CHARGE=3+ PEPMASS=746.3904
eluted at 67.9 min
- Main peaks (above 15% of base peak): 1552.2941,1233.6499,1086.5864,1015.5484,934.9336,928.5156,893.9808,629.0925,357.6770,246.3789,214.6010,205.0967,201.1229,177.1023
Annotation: 928.5156 is y8 | 1015.5484 is y9 | 1086.5864 is y10 | 1233.6499 is y11 | 205.0967 is b2 | 177.1023 is a2
Call: GFLDASAAGTIFASPSAEQIRK
P(correct): 60%
Other contenders: none

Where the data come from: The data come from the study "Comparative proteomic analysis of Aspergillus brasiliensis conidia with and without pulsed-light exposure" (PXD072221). The sample was sourced from Aspergillus brasiliensis CBS 101740. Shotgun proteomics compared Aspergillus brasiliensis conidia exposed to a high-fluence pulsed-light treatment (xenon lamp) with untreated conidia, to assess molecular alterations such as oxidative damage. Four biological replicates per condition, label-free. Experimental condition: strain: CBS 101740; material: conidia; treatment: untreated control; dose: 0 J/cm2. Proteolysis was carried out with trypsin. Note that the instrument was Q Exactive HF.